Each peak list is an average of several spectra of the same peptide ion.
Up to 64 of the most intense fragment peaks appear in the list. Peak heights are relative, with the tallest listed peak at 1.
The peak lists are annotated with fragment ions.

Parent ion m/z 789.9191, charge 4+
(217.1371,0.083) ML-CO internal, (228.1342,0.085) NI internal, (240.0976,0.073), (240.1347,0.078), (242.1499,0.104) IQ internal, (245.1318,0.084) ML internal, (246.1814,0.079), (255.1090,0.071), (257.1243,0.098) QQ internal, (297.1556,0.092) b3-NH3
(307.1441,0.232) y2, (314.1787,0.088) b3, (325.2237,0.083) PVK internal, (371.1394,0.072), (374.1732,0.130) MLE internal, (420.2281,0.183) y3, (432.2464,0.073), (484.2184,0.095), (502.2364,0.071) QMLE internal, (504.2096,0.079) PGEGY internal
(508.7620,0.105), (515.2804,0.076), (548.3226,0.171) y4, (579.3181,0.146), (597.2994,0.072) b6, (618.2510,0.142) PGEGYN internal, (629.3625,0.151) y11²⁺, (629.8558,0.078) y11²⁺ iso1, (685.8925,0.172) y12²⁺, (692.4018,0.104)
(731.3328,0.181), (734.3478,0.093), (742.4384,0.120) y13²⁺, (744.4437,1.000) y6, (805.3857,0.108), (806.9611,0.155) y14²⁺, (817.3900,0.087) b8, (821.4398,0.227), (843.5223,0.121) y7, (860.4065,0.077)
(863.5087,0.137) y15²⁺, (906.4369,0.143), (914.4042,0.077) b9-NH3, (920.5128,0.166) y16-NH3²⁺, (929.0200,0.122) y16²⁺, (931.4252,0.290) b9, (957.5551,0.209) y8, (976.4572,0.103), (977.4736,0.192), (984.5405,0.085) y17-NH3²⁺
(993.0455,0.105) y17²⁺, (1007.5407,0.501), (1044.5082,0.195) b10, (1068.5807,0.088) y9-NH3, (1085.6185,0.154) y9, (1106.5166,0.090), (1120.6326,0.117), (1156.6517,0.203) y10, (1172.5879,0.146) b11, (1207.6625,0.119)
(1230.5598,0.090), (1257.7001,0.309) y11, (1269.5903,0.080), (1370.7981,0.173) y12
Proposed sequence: GQKPGEGYNIQQMLEILTAQNVPVKLC[+57.0215]K, 0.99
Elemental formula: C138H230N38O42S2; Calculated mass: 3155.6471 Da; Intensity explained: 67%; Bond coverage: 20 of 27; From protein: Protein YchN (ychN, P0AB52); Location: 52-79; Species: Escherichia coli; Order not shown by the fragments: G1-K3, P4-E6, G7-Y8, P23-V24, C27-K28

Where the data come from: Biological source: Escherichia coli. Fragmentation type: HCD.